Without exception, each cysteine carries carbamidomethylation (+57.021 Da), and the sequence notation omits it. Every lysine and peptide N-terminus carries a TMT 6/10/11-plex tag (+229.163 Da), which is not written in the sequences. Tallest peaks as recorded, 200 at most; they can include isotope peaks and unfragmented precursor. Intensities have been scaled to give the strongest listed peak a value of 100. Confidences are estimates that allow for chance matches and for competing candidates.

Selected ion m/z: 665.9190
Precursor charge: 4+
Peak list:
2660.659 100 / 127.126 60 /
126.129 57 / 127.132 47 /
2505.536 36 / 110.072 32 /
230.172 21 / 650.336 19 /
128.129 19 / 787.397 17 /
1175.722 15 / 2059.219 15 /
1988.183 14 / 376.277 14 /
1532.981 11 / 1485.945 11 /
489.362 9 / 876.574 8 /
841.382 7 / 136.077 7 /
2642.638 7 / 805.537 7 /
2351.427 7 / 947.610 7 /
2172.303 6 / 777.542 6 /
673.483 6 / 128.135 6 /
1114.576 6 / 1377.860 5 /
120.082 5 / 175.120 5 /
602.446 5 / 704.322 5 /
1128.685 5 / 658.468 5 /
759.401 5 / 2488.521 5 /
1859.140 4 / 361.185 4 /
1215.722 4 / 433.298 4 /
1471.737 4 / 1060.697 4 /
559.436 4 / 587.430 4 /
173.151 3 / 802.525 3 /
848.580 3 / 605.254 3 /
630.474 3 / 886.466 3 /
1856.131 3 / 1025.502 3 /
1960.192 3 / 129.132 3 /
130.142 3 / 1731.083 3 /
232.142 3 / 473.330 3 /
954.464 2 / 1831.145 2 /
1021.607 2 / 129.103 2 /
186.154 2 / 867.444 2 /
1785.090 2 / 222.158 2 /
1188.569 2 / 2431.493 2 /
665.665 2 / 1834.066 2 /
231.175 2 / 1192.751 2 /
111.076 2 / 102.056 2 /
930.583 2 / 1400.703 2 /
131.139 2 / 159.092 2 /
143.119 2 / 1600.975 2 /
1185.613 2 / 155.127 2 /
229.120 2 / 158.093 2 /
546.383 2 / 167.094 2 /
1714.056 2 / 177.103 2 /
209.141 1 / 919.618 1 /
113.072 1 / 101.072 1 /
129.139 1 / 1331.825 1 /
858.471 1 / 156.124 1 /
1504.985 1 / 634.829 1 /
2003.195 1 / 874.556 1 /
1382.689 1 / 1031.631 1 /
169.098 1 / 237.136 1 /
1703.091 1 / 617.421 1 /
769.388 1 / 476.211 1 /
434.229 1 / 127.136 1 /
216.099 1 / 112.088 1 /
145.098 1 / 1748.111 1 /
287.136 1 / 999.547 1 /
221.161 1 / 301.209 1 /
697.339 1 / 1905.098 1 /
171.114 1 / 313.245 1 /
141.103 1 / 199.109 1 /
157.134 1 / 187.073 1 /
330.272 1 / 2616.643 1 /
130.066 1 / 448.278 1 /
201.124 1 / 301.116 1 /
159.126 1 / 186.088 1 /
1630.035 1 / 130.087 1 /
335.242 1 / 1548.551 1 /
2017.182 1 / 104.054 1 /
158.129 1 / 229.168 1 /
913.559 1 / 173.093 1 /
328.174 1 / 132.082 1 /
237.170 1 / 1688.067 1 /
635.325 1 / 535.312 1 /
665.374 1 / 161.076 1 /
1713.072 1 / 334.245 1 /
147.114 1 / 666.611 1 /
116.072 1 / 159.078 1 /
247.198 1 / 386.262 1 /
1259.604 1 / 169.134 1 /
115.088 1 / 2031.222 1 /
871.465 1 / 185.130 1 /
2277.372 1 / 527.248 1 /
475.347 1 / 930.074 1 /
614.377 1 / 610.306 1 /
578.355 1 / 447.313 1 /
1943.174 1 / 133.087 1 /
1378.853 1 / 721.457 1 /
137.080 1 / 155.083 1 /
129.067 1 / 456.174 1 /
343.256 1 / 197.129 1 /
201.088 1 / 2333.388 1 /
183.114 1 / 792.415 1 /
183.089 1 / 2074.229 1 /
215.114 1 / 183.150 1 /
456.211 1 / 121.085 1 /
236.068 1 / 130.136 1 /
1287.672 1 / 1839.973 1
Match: KAFAALDKPTQEALLK
Probability: 0.99
Modifications: only the fixed ones
Formula: C112[13C]16H214N24[15N]4O31
Mass error: +0.8 ppm
Intensity explained: 63%
Taxon: Cupriavidus necator
Precursor neutral mass: 2659.647 Da
Order not shown by the fragments: none
Interpreted peaks: 101.072: imm Q, 102.056: imm E, 120.082: imm F, 121.085: imm F 13C, 126.129: tag reporter, 127.126: tag reporter, 127.132: tag reporter, 127.136: tag reporter, 128.129: tag reporter, 128.135: tag reporter, 129.132: tag reporter, 129.139: tag reporter, 130.136: tag reporter, 130.142: tag reporter, 131.139: tag reporter, 230.172: whole tag, 231.175: whole tag 13C, 376.277: y1, 456.211: int PTQE, 489.362: y2, 527.248: int PTQEA, 559.436: a1, 587.430: b1, 602.446: y3, 630.474: a2, 658.468: b2, 673.483: y4, 777.542: a3, 802.525: y5, 805.537: b3, 848.580: a4, 876.574: b4, 913.559: y6-NH3, 919.618: a5, 930.074: b11(2+), 930.583: y6, 947.610: b5, 1021.607: b13-NH3(2+), 1031.631: y7, 1060.697: b6, 1128.685: y8, 1175.722: b7, 1485.945: y9, 1504.985: a8, 1532.981: b8, 1600.975: y10, 1630.035: b9, 1703.091: a10, 1713.072: b10-H2O, 1714.056: y11, 1731.083: b10, 1785.090: y12, 1831.145: a11, 1856.131: y13, 1859.140: b11, 1960.192: a12, 1988.183: b12, 2003.195: y14, 2031.222: a13, 2059.219: b13, 2074.229: y15, 2172.303: b14, 2660.659: p

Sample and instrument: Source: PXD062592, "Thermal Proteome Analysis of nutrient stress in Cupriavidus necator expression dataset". Organism: Cupriavidus necator H16. Experimental condition: strain: H16; material: cells. Peptides were produced with trypsin as the protease. MS used: Q Exactive. Fragment m/z values are singly charged equivalents where a charge could be assigned, and as recorded otherwise.